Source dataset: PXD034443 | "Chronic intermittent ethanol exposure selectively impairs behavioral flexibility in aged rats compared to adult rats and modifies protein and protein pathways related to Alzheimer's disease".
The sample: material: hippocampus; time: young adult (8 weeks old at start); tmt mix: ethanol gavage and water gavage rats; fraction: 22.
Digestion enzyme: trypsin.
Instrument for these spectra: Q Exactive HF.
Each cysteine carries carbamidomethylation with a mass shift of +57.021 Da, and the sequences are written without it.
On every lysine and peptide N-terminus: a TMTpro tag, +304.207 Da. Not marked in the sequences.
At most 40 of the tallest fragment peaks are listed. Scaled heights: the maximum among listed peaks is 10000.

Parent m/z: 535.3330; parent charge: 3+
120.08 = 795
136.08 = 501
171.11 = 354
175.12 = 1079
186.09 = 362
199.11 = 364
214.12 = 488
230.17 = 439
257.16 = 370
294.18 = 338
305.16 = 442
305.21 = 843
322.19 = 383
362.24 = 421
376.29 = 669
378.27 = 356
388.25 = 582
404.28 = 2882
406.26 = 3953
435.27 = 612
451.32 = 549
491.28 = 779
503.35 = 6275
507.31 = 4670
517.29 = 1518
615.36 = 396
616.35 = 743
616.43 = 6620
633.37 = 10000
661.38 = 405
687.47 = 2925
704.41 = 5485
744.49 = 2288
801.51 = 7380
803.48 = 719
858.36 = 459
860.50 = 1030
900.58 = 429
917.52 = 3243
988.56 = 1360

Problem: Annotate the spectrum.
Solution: {"175.12": "y1 +R", "322.19": "y2 +F", "435.27": "y3 +L", "633.37": "y5 +PT", "704.41": "y6 +A", "803.48": "y7 +V", "860.50": "y8 +G", "917.52": "y9 +G", "988.56": "y10 +A", "404.28": "b1 +V", "503.35": "b2 +V", "616.43": "b3 +L", "687.47": "b4 +A", "744.49": "b5 +G", "801.51": "b6 +G", "900.58": "b7 +V", "305.16": "y2-NH3", "615.36": "y5-H2O", "616.35": "y5-NH3", "376.29": "a1", "171.11": "internal-VA", "186.09": "internal-AGG", "199.11": "internal-PT", "214.12": "internal-GGV", "120.08": "Imm-F", "305.21": "cleaved tag"}

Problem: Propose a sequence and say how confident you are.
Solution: VVLAGGVAPTLFR (very high, 99%)

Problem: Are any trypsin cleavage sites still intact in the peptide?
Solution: No missed sites.

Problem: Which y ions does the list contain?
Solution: y1, y2, y3, y5, y6, y7, y8, y9 and y10.

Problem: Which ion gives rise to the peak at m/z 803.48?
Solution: Ion: y7. m/z: 803.48. Corresponds to the last 7 residues (VAPTLFR), charge 1+.

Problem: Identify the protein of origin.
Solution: FERM domain containing kindlin 3 (Fermt3, B2GVB9), residues 167 to 179.